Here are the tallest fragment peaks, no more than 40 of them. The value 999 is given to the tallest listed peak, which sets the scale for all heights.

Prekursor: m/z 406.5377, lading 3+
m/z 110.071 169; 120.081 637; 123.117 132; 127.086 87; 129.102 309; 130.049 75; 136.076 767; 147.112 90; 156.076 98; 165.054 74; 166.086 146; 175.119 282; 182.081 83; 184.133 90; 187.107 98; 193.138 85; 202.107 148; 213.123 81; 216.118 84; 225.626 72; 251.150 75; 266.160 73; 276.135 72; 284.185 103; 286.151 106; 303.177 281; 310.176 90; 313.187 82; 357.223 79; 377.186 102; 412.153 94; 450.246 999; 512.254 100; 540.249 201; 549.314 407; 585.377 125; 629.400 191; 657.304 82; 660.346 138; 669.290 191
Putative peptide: KTM(ox)YEVFQR - near certain, 99%
Modified residues: oxidation on M3
Monoisotopic mass: 1216.5910 Da
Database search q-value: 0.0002
From protein: Long-chain-fatty-acid--CoA ligase 5 (ACSL5, Q9ULC5)
Protein's organism: Homo sapiens
Precursor neutral mass: 1216.591 Da
Residues whose order the peaks leave open: K1-M3
Annotation: [(175.119, "y1 +R"), (303.177, "y2 +Q"), (450.246, "y3 +F"), (225.626, "y3²⁺"), (549.314, "y4 +V"), (377.186, "b3 +KTM(ox)"), (540.249, "b4 +Y"), (669.290, "b5 +E"), (286.151, "y2-NH3"), (660.346, "y5-H2O"), (213.123, "b2-NH3"), (313.187, "b3-CH4SO"), (512.254, "a4"), (276.135, "internal FQ"), (412.153, "internal TM(ox)Y"), (120.081, "Imm-F"), (136.076, "Imm-Y")]

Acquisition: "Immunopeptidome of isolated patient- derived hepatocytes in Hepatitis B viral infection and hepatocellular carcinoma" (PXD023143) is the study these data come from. Sample organism: Homo sapiens. Recorded for this sample: extract: HLA-I bound peptides (immunoprecipitation). Note that the peptides were measured with no protease digestion. Instrument used: Orbitrap Fusion Lumos. Fragmentation used: HCD.